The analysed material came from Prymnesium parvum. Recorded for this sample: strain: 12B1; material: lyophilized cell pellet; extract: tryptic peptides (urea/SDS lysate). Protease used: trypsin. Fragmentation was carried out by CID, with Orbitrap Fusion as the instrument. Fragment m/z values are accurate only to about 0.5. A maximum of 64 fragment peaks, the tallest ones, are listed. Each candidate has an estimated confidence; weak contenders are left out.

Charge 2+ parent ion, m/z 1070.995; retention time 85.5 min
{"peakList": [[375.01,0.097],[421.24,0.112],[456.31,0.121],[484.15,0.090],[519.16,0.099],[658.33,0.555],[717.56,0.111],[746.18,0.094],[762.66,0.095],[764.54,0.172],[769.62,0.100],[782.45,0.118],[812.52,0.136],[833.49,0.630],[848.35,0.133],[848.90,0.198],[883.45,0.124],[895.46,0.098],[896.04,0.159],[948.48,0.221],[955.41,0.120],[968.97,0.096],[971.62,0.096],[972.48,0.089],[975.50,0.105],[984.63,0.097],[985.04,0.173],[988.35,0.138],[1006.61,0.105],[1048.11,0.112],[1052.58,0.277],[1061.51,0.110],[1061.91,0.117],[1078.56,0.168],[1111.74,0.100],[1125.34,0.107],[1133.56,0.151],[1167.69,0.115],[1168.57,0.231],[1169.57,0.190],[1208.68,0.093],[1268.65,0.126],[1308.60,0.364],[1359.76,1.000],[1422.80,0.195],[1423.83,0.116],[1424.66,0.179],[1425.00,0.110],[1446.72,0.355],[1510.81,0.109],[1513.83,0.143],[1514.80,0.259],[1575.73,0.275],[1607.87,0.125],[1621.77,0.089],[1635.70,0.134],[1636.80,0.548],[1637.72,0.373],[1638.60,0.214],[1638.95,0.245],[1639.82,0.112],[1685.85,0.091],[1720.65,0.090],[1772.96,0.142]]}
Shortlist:
#1 MTSFVESPENADPTTLM(ox)VR [confident, 99%]
Mods: oxidation on M17
Monoisotopic mass: 2139.9817 Da
Backbone bonds with an ion: 7 of 18
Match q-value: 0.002
From protein: Pyruvate phosphate dikinase AMP/ATP-binding domain-containing protein (AB1Y20_016563, A0AB34IA73)
Neutral mass: 2139.975 Da
Order not shown by the fragments: M1-V5, P8-E9, N10-A11, P13-L16, M17-R19
Peak annotations: 421.24 -> y3, 833.49 -> y7, 948.48 -> y8, 1133.56 -> y10, 1359.76 -> y12, 1446.72 -> y13, 1575.73 -> y14, 782.45 -> b7, 1308.60 -> b12, 1061.91 -> prec-H2O(2+)